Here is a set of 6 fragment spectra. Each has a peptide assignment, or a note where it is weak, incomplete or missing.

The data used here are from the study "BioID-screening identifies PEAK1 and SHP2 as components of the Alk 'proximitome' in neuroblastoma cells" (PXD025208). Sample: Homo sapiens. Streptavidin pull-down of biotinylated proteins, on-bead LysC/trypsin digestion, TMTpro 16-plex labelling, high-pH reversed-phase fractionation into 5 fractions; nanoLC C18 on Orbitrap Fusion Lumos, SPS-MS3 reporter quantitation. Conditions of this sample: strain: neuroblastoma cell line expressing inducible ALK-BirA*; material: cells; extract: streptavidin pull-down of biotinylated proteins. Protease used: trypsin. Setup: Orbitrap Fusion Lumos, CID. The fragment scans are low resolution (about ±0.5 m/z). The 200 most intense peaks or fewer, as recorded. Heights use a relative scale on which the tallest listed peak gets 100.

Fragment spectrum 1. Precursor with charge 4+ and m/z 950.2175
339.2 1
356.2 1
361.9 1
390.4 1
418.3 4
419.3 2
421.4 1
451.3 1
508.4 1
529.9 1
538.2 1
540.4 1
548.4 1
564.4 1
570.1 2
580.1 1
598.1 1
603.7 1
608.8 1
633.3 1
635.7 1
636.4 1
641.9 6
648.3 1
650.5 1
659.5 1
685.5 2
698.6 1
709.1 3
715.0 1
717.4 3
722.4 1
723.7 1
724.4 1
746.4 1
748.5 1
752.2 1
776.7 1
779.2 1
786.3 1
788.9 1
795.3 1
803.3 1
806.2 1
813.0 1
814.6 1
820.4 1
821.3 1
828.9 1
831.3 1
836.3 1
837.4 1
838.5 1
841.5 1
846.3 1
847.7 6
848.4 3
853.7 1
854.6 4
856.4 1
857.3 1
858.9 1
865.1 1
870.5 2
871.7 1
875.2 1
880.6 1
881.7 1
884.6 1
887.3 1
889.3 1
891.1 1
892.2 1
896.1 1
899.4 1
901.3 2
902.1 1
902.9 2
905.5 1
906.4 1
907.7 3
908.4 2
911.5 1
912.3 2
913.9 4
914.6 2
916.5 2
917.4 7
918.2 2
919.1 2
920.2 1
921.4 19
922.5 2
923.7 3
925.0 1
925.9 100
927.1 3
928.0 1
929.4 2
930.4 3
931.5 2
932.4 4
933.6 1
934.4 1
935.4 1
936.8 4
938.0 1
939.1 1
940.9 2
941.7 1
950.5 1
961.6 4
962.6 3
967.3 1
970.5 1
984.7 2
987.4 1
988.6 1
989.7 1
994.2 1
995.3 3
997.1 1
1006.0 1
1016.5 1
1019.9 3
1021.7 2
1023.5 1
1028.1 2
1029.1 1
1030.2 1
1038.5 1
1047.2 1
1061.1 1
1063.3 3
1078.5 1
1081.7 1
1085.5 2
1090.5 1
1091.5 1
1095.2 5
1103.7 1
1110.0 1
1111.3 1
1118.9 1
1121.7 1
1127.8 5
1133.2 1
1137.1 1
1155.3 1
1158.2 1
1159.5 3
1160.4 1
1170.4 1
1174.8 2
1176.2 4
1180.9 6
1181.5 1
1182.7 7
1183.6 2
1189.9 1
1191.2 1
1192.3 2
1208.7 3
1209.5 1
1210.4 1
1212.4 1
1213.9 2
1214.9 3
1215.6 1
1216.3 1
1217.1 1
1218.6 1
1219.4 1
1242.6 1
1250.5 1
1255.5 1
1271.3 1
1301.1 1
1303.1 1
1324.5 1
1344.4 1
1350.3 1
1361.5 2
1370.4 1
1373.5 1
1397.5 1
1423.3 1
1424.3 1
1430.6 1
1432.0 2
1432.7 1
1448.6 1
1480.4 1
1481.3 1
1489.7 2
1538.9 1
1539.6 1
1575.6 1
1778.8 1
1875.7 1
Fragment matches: 854.6 -> y9^2, 1019.9 -> y12^2 +DNT, 1063.3 -> y13^2 +S, 1028.1 -> y21^3, 418.3 -> b1 +(+304.21)-L, 717.4 -> b4 +PSD, 961.6 -> b6 +ED, 913.9 -> y19-98^3, 1159.5 -> b8-98, 1176.2 -> b24-98^3, 925.9 -> prec-98^4, 962.6 -> b6 isotope, 1160.4 -> b8-98 isotope
First choice: (+304.21)-LPSDEDES(+79.97)GTEESDNTPLLK(+304.21)DDK(+304.21)DR [favoured, 75%]; else (+304.21)-LPSDEDESGT(+79.97)EESDNTPLLK(+304.21)DDK(+304.21)DR [outside chance, 10%]

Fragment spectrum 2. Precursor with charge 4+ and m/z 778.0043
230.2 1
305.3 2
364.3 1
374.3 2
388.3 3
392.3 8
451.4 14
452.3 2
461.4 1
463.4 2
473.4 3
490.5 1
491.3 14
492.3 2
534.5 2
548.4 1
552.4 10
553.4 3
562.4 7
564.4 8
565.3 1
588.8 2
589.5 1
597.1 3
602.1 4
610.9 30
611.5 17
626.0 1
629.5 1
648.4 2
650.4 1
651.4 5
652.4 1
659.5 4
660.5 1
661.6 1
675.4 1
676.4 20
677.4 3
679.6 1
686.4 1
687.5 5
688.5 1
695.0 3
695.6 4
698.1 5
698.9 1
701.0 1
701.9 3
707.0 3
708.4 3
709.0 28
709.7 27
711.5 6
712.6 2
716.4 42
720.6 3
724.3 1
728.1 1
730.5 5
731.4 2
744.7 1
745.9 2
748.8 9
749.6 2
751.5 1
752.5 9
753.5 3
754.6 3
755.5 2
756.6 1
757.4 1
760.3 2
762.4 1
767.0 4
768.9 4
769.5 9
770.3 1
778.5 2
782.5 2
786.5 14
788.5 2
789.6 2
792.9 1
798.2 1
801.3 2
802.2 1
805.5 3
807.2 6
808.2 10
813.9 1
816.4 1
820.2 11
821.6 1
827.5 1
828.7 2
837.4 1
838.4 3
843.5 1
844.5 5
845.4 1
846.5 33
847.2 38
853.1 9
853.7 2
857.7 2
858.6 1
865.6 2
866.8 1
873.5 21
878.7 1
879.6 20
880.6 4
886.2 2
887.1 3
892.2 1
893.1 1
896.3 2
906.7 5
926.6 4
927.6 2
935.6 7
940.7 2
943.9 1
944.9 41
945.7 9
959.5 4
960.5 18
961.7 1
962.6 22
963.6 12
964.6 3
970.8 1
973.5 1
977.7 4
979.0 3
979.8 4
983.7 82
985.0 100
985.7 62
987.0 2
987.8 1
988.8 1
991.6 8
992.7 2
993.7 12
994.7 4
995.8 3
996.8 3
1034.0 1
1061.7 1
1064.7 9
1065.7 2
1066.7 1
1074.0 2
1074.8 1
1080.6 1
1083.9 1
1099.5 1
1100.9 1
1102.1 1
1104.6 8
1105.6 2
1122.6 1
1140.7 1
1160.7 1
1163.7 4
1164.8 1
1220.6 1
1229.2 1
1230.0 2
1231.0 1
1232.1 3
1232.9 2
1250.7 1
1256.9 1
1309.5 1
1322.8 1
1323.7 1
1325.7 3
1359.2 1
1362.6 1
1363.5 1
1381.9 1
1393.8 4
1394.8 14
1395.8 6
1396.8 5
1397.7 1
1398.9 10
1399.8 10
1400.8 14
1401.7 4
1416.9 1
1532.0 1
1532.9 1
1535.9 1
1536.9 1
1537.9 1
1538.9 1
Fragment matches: 451.4 -> y1 +K(+304.21), 552.4 -> y2 +T, 651.4 -> y3 +V, 752.5 -> y4 +T, 962.6 -> y6 +PI, 1394.8 -> y7 +K(+304.21), 698.1 -> y7^2, 846.5 -> y10^2 +PVT, 896.3 -> y11^2 +V, 944.9 -> y12^2 +P, 808.2 -> y14^3 +TK(+304.21), 873.5 -> y16^3 +PV, 392.3 -> b1 +(+304.21)-S, 491.3 -> b2 +V, 687.5 -> b4 +PV, 788.5 -> b5 +T, 610.9 -> b6^2 +K(+304.21), 709.0 -> b8^2 +PV, 807.2 -> b10^2 +PV, 716.4 -> b12^3 +TK(+304.21), 786.5 -> b14^3 +PI, 820.2 -> b15^3 +T, 853.1 -> b16^3 +V, 473.4 -> b2-18, 1398.9 -> b8-18, 1064.7 -> b12-18^2, 463.4 -> a2, 452.3 -> y1 isotope, 492.3 -> b2 isotope, 553.4 -> y2 isotope, 652.4 -> y3 isotope, 688.5 -> b4 isotope, 753.5 -> y4 isotope, 963.6 -> y6 isotope, 1395.8 -> y7 isotope, 1399.8 -> b8-18 isotope
First choice: (+304.21)-SVPVTK(+304.21)PVPVTK(+304.21)PITVTK(+304.21) with an M+1 precursor [secure, 99%]

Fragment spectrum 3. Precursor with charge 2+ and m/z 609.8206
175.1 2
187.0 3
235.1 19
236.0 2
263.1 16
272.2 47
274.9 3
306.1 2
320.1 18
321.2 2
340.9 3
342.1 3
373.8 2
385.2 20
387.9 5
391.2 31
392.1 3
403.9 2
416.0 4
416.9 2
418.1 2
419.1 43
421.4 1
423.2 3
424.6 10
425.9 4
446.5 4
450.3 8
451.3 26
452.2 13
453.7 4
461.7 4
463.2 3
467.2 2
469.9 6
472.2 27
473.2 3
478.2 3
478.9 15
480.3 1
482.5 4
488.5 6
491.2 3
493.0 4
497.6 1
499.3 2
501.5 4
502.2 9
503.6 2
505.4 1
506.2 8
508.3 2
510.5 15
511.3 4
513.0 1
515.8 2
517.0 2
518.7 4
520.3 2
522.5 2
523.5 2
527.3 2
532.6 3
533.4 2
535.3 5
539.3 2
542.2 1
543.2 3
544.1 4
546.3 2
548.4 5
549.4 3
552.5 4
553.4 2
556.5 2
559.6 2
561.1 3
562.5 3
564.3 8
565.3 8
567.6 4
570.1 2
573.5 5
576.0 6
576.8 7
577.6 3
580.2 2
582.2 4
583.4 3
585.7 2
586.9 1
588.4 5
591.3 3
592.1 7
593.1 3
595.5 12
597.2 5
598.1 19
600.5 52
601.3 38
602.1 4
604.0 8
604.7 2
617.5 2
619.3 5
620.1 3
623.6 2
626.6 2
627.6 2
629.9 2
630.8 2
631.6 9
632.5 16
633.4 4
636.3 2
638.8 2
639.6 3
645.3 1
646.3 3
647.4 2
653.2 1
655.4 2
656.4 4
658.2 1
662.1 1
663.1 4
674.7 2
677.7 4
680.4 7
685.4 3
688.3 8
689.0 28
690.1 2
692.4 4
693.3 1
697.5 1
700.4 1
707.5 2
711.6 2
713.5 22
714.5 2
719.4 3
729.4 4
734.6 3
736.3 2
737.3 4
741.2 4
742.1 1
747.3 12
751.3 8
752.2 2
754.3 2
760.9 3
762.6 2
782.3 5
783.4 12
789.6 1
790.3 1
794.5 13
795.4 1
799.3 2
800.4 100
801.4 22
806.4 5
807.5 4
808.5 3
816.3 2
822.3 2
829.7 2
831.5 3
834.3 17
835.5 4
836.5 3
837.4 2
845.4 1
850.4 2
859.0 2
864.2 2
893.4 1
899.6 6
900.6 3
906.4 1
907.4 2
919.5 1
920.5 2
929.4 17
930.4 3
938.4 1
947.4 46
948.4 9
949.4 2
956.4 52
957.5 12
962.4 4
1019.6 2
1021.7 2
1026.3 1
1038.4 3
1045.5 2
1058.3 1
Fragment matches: 272.2 -> y2 +PR, 385.2 -> y3 +L, 472.2 -> y4 +S, 713.5 -> y6 +LQ, 800.4 -> y7 +S, 899.6 -> y8 +V, 450.3 -> y8^2, 956.4 -> y9 +G, 478.9 -> y9^2, 263.1 -> b2 +C(+45.99)I, 320.1 -> b3 +G, 419.1 -> b4 +V, 506.2 -> b5 +S, 619.3 -> b6 +L, 747.3 -> b7 +Q, 834.3 -> b8 +S, 947.4 -> b9 +L, 783.4 -> y7-17, 816.3 -> b8-18, 929.4 -> b9-18, 235.1 -> a2, 391.2 -> a4, 600.5 -> prec-18^2, 473.2 -> y4 isotope, 714.5 -> y6 isotope, 801.4 -> y7 isotope, 900.6 -> y8 isotope, 948.4 -> b9 isotope, 957.5 -> y9 isotope
First choice: C(+45.99)IGVSLQSLPR [secure, 99%]

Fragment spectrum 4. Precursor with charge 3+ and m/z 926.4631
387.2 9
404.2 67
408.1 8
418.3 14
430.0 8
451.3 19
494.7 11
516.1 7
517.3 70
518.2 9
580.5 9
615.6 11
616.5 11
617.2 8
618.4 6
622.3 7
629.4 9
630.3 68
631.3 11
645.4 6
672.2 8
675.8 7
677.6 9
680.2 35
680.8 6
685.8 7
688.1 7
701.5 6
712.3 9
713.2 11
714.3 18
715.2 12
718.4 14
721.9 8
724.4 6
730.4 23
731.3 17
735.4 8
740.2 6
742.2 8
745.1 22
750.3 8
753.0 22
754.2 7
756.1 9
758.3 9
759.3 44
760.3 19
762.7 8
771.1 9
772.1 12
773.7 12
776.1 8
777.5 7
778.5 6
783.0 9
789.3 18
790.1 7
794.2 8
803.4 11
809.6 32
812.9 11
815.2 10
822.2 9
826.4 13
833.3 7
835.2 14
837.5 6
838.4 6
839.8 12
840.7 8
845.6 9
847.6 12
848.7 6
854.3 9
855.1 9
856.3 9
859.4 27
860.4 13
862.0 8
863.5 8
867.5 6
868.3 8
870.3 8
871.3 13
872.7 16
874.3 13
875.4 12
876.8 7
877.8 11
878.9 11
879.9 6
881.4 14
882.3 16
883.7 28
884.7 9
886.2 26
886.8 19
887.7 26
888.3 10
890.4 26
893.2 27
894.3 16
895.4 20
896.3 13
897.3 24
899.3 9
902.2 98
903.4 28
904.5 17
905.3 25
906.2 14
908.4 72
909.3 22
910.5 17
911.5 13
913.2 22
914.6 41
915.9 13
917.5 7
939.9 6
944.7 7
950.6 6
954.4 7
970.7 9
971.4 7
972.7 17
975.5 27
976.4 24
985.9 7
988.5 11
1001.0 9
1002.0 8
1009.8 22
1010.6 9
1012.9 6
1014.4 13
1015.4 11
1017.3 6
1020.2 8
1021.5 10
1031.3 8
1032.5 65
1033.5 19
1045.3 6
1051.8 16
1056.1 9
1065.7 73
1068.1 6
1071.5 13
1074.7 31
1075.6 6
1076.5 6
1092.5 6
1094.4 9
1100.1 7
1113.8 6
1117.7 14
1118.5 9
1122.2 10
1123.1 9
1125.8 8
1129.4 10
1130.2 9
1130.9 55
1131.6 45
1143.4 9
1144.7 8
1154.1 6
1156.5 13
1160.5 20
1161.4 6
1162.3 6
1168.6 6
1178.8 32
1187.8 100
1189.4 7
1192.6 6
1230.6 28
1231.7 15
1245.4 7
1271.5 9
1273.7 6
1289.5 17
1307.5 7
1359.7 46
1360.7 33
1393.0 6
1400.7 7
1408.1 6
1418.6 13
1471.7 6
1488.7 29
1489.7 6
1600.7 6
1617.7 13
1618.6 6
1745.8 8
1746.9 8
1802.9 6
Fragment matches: 404.2 -> y3 +NDR, 517.3 -> y4 +I, 630.3 -> y5 +L, 759.3 -> y6 +E, 860.4 -> y7 +T, 975.5 -> y8 +N(+0.98), 1032.5 -> y9 +G, 1160.5 -> y10 +Q, 1289.5 -> y11 +E, 645.4 -> y11^2, 1418.6 -> y12 +E, 895.4 -> y15^2 +ELE, 418.3 -> b1 +(+304.21)-I, 730.4 -> b4 +AQL, 859.4 -> b5 +E, 988.5 -> b6 +E, 1230.6 -> b8 +EL, 1359.7 -> b9 +E, 1488.7 -> b10 +E, 745.1 -> b10^2, 1617.7 -> b11 +E, 809.6 -> b11^2, 1745.8 -> b12 +Q, 1802.9 -> b13 +G, 902.2 -> b13^2, 1074.7 -> b16^2 +N(+0.98)TE, 1130.9 -> b17^2 +L, 1187.8 -> b18^2 +I, 1014.4 -> y9-18, 1471.7 -> b10-17, 1065.7 -> b16-18^2, 1178.8 -> b18-18^2, 518.2 -> y4 isotope, 631.3 -> y5 isotope, 760.3 -> y6 isotope, 1033.5 -> y9 isotope, 1161.4 -> y10 isotope, 1231.7 -> b8 isotope, 1360.7 -> b9 isotope, 1489.7 -> b10 isotope, 1618.6 -> b11 isotope, 1746.9 -> b12 isotope
First choice: (+304.21)-IAQLEEELEEEQGN(+0.98)TELINDR [secure, 98%]

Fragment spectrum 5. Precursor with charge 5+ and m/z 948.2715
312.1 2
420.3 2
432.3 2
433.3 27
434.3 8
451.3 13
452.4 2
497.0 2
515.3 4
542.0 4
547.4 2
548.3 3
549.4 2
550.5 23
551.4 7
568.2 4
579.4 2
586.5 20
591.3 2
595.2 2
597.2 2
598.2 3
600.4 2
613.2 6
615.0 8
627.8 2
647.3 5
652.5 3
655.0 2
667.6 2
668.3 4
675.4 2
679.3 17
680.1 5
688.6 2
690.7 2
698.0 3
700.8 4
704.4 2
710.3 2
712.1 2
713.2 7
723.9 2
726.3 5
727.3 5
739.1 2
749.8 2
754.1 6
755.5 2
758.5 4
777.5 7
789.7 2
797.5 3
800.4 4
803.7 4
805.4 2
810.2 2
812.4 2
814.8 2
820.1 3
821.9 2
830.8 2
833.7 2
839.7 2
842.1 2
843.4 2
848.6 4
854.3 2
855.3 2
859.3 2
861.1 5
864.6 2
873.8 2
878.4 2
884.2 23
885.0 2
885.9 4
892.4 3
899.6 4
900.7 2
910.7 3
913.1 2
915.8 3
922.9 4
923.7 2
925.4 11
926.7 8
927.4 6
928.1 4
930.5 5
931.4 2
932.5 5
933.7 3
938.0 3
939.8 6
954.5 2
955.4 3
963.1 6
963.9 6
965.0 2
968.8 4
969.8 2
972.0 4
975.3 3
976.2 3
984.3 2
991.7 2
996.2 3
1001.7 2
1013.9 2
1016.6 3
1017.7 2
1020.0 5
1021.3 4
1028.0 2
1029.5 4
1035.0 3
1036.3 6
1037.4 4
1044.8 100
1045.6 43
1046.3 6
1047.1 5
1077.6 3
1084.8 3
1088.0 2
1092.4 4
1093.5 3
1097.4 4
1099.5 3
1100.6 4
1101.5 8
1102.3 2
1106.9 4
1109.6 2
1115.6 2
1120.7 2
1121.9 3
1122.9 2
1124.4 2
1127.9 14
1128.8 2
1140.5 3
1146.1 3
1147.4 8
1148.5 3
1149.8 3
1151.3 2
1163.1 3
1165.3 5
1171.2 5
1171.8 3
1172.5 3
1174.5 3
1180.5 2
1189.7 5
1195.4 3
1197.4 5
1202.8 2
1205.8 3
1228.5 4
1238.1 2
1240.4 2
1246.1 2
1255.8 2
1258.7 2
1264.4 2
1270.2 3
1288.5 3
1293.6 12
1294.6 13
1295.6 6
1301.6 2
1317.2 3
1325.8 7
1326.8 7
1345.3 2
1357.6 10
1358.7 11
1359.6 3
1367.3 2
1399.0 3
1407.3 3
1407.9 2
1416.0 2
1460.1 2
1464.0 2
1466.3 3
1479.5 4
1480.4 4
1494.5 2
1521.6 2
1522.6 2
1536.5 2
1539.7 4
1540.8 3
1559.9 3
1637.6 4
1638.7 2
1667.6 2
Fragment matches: 451.3 -> y1 +K(+304.21), 550.5 -> y2 +V, 800.4 -> y4 +SY, 1044.8 -> y16^2, 1294.6 -> y20^2, 1358.7 -> y21^2 +E, 433.3 -> b1 +(+304.21)-Q, 1029.5 -> b7, 1100.6 -> b8 +A, 586.5 -> b9^2 +A, 1228.5 -> b10 +G, 1357.6 -> b11 +E, 679.3 -> b11^2, 452.4 -> y1 isotope, 551.4 -> y2 isotope
First choice: (+304.21)-QPPGSEEAAGEPVQN(+0.98)GAPEEEQLPPESSYSLLAENSYVK(+304.21) [probable, 85%]

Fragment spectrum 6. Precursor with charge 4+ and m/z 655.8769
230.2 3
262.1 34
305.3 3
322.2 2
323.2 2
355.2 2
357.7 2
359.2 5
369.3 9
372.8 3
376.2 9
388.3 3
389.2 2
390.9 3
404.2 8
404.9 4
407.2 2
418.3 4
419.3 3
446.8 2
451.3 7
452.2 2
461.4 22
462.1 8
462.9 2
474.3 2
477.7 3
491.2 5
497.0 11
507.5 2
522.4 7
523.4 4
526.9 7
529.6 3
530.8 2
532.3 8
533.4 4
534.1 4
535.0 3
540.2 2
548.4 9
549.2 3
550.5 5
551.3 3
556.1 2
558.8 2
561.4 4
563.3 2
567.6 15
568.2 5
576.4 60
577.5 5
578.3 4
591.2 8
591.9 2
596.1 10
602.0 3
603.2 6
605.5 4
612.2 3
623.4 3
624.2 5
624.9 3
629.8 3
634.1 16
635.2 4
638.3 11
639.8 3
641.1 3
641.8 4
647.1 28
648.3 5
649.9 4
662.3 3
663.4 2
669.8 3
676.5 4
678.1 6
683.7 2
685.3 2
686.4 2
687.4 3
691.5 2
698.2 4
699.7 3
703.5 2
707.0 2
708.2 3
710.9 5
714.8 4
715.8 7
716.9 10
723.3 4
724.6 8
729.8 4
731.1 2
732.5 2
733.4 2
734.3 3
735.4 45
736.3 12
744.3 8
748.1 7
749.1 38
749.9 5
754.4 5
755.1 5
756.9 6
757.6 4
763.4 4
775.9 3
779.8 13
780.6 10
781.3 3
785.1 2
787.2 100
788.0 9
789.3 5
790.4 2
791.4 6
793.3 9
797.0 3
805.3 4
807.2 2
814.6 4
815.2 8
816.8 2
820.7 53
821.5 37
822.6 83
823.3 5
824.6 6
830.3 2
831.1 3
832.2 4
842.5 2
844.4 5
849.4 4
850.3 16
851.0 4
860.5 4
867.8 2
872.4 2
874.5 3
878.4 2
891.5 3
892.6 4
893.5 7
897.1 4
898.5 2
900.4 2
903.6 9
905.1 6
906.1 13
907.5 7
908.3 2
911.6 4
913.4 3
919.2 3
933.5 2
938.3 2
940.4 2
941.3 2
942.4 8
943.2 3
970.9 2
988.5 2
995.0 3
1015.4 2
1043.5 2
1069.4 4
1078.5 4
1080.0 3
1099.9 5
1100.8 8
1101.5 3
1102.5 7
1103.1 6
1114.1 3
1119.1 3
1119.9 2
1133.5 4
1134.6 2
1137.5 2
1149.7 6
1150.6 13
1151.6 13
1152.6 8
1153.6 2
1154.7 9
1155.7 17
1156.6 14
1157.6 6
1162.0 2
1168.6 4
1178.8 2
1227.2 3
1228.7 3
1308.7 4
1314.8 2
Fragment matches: 262.1 -> y2 +SR, 376.2 -> y3 +N, 491.2 -> y4 +N(+0.98), 576.4 -> y7^2 +VEK(+304.21), 634.1 -> y8^2 +D, 779.8 -> y11^2 +AGY, 815.2 -> y12^2 +A, 369.3 -> b1^2 +(+304.21)-K(+304.21), 461.4 -> b3^2 +AL, 497.0 -> b4^2 +A, 735.4 -> b9^2, 749.1 -> b13^3, 787.2 -> b14^3 +N, 903.6 -> b3-18
First choice: (+304.21)-K(+304.21)ALAAAGYDVEK(+304.21)N(+0.98)NSR [probable, 90%]; else (+304.21)-K(+304.21)ALAAAGYDVEK(+304.21)NN(+0.98)SR [outside chance, 10%]